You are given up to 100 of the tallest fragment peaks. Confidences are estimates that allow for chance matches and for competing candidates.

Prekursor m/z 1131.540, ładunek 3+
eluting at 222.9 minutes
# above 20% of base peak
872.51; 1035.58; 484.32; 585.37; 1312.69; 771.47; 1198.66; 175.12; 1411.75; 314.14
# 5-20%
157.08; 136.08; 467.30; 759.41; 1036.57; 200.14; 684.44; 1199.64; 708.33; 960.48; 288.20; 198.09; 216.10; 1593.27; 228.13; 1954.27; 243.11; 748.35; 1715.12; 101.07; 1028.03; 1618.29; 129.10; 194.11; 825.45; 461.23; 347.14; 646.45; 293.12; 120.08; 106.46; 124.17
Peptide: GKNQAFIEMNTEEAAN[Deamidated]TMVNYYTSVTPVLR (prob. 0.45) or GKNQAFIEMN[Deamidated]TEEAANTMVNYYTSVTPVLR (prob. 0.40) or other (prob. 0.15)
Too few site-determining ions to place the modification firmly.
Observed mass: 3391.598 Da
Marked peaks (first sequence): y8 (872.51); y9 (1035.58); y4 (484.32); y5 (585.37); y11 (1312.69); y7 (771.47); y10 (1198.66); y1 (175.12); y12 (1411.75); internal NQA (314.14); imm. Y (136.08); y4-NH3 (467.30); b7 (759.41); y6 (684.44); y2 (288.20); internal NT-H2O (198.09); internal NT (216.10); internal NQ (243.11); imm. Q (101.07); internal MNT (347.14); imm. F (120.08)

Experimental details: Sample organism: Homo sapiens. Recorded for this sample: material: peripheral blood mononuclear cells; treatment: untreated control; extract: nuclear proteins; method: Q Exactive LC-MS/MS. Proteins were subjected to digestion with trypsin. Note that fragmentation was by HCD.